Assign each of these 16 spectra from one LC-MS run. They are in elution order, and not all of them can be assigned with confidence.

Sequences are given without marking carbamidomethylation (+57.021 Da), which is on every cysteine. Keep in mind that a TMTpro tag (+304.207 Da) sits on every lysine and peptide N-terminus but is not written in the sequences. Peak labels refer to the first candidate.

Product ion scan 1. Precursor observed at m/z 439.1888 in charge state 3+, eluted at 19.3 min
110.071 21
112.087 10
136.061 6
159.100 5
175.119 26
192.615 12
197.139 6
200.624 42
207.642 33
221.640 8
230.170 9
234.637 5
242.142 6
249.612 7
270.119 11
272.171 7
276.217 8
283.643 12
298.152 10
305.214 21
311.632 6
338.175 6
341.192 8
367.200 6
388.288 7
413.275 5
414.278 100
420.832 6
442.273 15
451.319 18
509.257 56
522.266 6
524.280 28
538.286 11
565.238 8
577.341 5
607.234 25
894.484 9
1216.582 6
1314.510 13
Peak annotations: no assignments
Likeliest peptide: unassigned

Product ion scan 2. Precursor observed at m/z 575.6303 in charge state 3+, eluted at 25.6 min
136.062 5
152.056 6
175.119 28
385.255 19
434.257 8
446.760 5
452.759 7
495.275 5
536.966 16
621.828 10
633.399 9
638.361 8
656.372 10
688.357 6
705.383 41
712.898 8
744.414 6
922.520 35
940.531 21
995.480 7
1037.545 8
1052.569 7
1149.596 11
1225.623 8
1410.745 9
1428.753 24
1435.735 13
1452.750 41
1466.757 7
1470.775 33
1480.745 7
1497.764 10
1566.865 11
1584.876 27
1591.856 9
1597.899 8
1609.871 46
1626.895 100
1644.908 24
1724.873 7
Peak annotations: 175.119 (y1) | 385.255 (y3) | 434.257 (b1) | 705.383 (b3) | 495.275 (b5²⁺) | 638.361 (y6-H3PO4) | 922.520 (y8-H3PO4) | 1037.545 (y9-H3PO4) | 688.357 (b3-NH3) | 621.828 (b8-H3PO4²⁺) | 1724.873 (parent)
Likeliest peptide: ERDQRPSS(ph)PIR
Est. probability: 85%
Runners-up: ERDQRPS(ph)SPIR, probability 15%

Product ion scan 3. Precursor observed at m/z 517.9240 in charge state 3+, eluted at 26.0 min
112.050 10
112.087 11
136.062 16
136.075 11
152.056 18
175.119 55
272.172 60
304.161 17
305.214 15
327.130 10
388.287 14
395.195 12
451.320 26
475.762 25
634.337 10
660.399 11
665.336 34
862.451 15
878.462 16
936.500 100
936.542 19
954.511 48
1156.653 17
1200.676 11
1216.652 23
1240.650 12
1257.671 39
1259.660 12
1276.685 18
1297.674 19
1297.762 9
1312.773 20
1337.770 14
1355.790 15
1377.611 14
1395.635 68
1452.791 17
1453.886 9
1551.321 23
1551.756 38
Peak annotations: 175.119 (y1) | 304.161 (y2) | 395.195 (y6²⁺) | 634.337 (b3) | 1551.756 (parent) | 112.087 (immonium R-NH3) | 305.214 (whole tag)
Likeliest peptide: EAEEAEREER
Est. probability: 90%
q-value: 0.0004

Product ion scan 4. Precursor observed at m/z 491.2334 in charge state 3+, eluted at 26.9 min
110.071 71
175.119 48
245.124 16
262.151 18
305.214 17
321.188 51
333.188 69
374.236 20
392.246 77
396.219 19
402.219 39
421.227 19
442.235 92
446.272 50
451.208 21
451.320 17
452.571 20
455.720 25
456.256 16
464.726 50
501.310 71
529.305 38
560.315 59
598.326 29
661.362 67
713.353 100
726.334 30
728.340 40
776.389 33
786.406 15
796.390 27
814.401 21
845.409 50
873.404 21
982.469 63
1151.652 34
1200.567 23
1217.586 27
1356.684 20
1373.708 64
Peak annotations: 175.119 (y1) | 262.151 (y2) | 333.188 (y3) | 446.272 (y4) | 560.315 (y5) | 661.362 (y6) | 776.389 (y7) | 392.246 (b1) | 529.305 (b2) | 245.124 (y2-NH3) | 845.409 (y8-H3PO4) | 982.469 (y9-H3PO4) | 598.326 (b3-H3PO4) | 713.353 (b4-H3PO4) | 814.401 (b5-H3PO4) | 464.726 (b6-H3PO4²⁺) | 501.310 (a2) | 110.071 (immonium H) | 305.214 (whole tag)
Likeliest peptide: SHS(ph)DTNIASR
Est. probability: 99%
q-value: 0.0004

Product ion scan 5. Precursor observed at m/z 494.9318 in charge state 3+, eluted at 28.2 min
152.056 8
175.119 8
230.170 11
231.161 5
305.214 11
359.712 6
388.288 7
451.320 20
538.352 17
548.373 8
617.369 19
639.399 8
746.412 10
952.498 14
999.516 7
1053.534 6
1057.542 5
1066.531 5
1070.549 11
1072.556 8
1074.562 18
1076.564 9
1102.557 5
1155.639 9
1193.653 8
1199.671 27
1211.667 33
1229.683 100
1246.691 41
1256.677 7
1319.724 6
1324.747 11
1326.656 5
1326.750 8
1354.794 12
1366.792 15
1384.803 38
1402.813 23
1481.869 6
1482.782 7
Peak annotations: 451.320 (y1) | 538.352 (y2) | 639.399 (y3) | 231.161 (b1²⁺) | 617.369 (b3-H3PO4) | 746.412 (b4-H3PO4) | 1482.782 (parent) | 305.214 (whole tag)
Likeliest peptide: RSS(ph)ETSK
Est. probability: 50%
Runners-up: RS(ph)SETSK, probability 40%

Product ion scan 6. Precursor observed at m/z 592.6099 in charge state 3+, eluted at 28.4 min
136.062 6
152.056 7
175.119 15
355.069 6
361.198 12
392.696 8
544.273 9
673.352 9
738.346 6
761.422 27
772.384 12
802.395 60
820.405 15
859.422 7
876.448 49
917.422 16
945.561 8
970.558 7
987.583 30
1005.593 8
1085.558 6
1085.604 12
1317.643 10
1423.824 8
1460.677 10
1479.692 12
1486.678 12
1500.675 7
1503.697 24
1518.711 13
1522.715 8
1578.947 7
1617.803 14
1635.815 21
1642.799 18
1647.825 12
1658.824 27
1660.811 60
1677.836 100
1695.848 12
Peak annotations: 175.119 (y1) | 361.198 (y2) | 761.422 (b5) | 876.448 (b6) | 673.352 (y5-H3PO4) | 802.395 (y6-H3PO4) | 917.422 (y7-H3PO4) | 859.422 (b6-NH3) | 1317.643 (b10-H3PO4) | 1503.697 (b11-H3PO4)
Likeliest peptide: RGGADDERSS(ph)WR
Est. probability: 55%
Runners-up: RGGADDERS(ph)SWR, probability 35%

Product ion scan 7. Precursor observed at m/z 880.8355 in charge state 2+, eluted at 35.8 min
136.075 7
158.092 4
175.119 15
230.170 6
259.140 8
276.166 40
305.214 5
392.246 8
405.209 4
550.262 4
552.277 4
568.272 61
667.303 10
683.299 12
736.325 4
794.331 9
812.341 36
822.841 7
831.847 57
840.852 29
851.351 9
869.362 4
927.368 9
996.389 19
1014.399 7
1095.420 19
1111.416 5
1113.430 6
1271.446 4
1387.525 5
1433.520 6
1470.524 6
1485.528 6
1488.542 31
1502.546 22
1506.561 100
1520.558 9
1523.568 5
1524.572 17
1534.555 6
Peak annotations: 175.119 (y1) | 276.166 (y2) | 405.209 (y3) | 568.272 (y4) | 683.299 (y5) | 812.341 (y6) | 927.368 (y7) | 392.246 (b1) | 552.277 (b2) | 667.303 (b3) | 158.092 (y1-NH3) | 259.140 (y2-NH3) | 550.262 (y4-H2O) | 794.331 (y6-H2O) | 996.389 (y8-H3PO4) | 1111.416 (y9-H3PO4) | 1271.446 (y10-H3PO4) | 736.325 (b4-H3PO4) | 851.351 (b5-H3PO4) | 1095.420 (b7-H3PO4) | 1387.525 (b9-H3PO4) | 831.847 (parent-H3PO4²⁺) | 136.075 (immonium Y) | 305.214 (whole tag)
Likeliest peptide: SCDS(ph)DEDYETR
Est. probability: 99%
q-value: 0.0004

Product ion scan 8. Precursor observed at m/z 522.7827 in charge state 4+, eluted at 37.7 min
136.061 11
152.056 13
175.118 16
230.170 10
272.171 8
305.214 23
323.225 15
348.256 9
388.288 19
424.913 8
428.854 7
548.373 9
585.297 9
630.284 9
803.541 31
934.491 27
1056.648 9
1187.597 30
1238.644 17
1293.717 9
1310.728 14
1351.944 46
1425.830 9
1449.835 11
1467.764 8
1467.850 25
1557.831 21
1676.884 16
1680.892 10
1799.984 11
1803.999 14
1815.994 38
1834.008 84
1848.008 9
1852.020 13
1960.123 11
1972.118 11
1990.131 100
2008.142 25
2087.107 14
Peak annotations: 803.541 (y4) | 934.491 (b5) | 1056.648 (y7-H3PO4) | 1187.597 (b8-H3PO4) | 305.214 (whole tag)
Likeliest peptide: RNTEEPSS(ph)PVRK
Est. probability: 45%
Runners-up: RNTEEPS(ph)SPVRK, probability 15%; something unlisted, probability 40%

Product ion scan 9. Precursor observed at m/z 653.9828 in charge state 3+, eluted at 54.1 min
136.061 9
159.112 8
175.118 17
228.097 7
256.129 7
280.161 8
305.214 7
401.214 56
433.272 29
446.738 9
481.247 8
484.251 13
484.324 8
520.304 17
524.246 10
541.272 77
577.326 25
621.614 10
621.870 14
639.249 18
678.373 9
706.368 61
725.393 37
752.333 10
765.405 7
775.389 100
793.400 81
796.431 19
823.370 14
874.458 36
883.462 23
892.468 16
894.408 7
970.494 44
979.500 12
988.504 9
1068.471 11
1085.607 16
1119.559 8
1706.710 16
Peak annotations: 175.118 (y1) | 401.214 (y3) | 639.249 (y5) | 752.333 (y6) | 823.370 (y7) | 894.408 (y8) | 1068.471 (y10) | 433.272 (b1) | 520.304 (b2) | 577.326 (b3) | 706.368 (b4) | 793.400 (b5) | 892.468 (b6) | 979.500 (b7) | 484.251 (y4-H3PO4) | 541.272 (y5-H3PO4) | 725.393 (y7-H3PO4) | 796.431 (y8-H3PO4) | 883.462 (y9-H3PO4) | 970.494 (y10-H3PO4) | 775.389 (b5-H2O) | 874.458 (b6-H2O) | 1119.559 (b9-H2O) | 678.373 (a4) | 765.405 (a5) | 305.214 (whole tag)
Likeliest peptide: QSGESVSSAALGT(ph)PER
Est. probability: 99%
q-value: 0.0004

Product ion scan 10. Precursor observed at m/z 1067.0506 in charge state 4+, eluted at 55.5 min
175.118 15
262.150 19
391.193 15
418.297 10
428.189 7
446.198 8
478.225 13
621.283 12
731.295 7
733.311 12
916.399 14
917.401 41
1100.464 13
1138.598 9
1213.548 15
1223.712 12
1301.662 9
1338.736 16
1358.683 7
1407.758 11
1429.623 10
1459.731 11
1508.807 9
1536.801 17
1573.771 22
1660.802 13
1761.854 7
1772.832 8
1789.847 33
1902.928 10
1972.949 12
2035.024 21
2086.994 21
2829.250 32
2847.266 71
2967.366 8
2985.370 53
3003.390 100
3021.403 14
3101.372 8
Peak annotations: no assignments
Likeliest peptide: unknown

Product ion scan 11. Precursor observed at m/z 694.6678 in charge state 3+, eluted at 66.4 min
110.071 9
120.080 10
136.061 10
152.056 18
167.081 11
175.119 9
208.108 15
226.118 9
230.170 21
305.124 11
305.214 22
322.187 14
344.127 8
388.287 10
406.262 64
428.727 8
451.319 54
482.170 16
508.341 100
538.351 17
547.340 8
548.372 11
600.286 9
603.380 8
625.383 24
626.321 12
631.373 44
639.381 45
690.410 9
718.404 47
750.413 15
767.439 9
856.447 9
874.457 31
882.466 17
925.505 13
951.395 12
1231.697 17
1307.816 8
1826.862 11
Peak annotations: 451.319 (y1) | 508.341 (y2) | 639.381 (y3) | 767.439 (y4) | 882.466 (y5) | 406.262 (b1) | 631.373 (b3) | 718.404 (b4) | 750.413 (y4-NH3) | 874.457 (b6-H3PO4) | 603.380 (a3) | 690.410 (a4) | 226.118 (internal PQ) | 344.127 (internal PMD) | 305.214 (whole tag)
Likeliest peptide: TPQSSS(ph)PMDQMGK
Est. probability: 85%
Runners-up: TPQSS(ph)SPMDQMGK, probability 15%
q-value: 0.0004

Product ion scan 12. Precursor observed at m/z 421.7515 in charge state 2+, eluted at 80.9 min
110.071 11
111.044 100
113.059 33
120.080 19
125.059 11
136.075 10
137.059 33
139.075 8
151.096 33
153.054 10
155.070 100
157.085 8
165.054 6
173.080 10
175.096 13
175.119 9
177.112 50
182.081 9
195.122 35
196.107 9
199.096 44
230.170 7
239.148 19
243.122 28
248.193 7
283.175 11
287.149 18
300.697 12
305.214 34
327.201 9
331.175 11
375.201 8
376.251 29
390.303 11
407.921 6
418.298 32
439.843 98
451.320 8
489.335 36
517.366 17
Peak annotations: no assignments
Likeliest peptide: no confident match

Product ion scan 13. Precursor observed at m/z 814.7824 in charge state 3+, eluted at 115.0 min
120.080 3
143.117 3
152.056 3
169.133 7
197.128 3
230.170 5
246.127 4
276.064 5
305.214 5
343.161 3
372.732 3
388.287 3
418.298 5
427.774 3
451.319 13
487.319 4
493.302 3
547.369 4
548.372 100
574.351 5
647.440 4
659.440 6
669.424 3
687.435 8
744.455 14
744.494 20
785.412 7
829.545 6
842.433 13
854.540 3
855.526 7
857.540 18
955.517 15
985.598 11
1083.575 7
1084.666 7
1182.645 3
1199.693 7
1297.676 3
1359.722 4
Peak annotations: 451.319 (y1) | 548.372 (y2) | 647.440 (y3) | 744.494 (y4) | 418.298 (b1) | 785.412 (b4) | 842.433 (b5) | 955.517 (b6) | 1083.575 (b7) | 1182.645 (b8) | 1297.676 (b9) | 855.526 (y5-NH3) | 487.319 (b2-H3PO4) | 574.351 (b3-H3PO4) | 687.435 (b4-H3PO4) | 744.455 (b5-H3PO4) | 857.540 (b6-H3PO4) | 985.598 (b7-H3PO4) | 1084.666 (b8-H3PO4) | 1199.693 (b9-H3PO4) | 1359.722 (b10-H3PO4) | 169.133 (internal PV-CO) | 197.128 (internal PV) | 276.064 (internal DC) | 343.161 (internal QVD) | 305.214 (whole tag)
Likeliest peptide: LS(ph)SIGIQVDCIQPVPK
Est. probability: 65%
Runners-up: LSS(ph)IGIQVDCIQPVPK, probability 35%

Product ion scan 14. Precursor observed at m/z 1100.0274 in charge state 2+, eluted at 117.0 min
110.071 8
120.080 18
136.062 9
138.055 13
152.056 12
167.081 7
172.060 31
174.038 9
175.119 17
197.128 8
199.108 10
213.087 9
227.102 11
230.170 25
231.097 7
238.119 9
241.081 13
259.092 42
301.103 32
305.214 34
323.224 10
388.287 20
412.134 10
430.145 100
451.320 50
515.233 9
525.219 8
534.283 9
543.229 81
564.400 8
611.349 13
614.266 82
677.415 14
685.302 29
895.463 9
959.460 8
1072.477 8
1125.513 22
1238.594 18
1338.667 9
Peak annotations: no assignments
Likeliest peptide: not identified

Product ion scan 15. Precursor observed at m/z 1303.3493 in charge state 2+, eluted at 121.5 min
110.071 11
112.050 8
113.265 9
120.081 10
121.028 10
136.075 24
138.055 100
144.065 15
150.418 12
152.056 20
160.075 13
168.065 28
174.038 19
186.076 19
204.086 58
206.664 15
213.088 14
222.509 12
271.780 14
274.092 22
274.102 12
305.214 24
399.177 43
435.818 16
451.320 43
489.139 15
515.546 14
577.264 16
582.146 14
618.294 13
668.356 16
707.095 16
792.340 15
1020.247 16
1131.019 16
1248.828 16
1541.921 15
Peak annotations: no assignments
Likeliest peptide: no reliable match

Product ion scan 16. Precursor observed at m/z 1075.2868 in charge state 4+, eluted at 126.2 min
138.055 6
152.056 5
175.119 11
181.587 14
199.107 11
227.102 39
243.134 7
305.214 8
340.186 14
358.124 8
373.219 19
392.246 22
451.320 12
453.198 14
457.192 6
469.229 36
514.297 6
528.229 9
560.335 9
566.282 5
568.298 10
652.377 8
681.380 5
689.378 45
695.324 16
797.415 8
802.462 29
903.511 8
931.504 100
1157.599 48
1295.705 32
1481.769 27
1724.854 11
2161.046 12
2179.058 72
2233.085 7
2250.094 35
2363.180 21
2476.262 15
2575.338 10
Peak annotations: 175.119 (y1) | 373.219 (y3) | 392.246 (b1) | 560.335 (b3) | 689.378 (b4) | 802.462 (b5) | 931.504 (b6) | 1157.599 (b8) | 652.377 (y6-H3PO4) | 1295.705 (y12-H3PO4) | 1481.769 (y14-H3PO4) | 1724.854 (y17-H3PO4) | 2179.058 (y21-H3PO4) | 2250.094 (y22-H3PO4) | 2363.180 (y23-H3PO4) | 2575.338 (y25-H3PO4) | 903.511 (a6) | 199.107 (internal PT) | 227.102 (internal EP) | 243.134 (internal EL) | 340.186 (internal LEP) | 453.198 (internal EPEP) | 469.229 (internal ELEP) | 566.282 (internal PEPEL) | 568.298 (internal PELEV) | 681.380 (internal PELEVL) | 695.324 (internal PEPELE) | 305.214 (whole tag)
Likeliest peptide: SPAELEPEPELEVLLAPVEEAGDADEGTVTRPLS(ph)PTR
Est. probability: 85%
Runners-up: something unlisted, probability 15%
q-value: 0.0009

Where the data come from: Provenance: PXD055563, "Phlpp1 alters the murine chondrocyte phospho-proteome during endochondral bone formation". Taxon: Mus musculus. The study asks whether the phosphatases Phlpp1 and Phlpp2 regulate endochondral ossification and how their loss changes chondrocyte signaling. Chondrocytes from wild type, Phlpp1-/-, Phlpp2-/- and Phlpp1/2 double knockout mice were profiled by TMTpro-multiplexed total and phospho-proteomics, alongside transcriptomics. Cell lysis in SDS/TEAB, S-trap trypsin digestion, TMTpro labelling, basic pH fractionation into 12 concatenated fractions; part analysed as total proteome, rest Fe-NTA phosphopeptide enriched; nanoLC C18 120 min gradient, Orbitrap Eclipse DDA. Sample conditions: material: chondrocytes; extract: phosphopeptide enriched (Fe-NTA); fraction: 07. Digested with trypsin.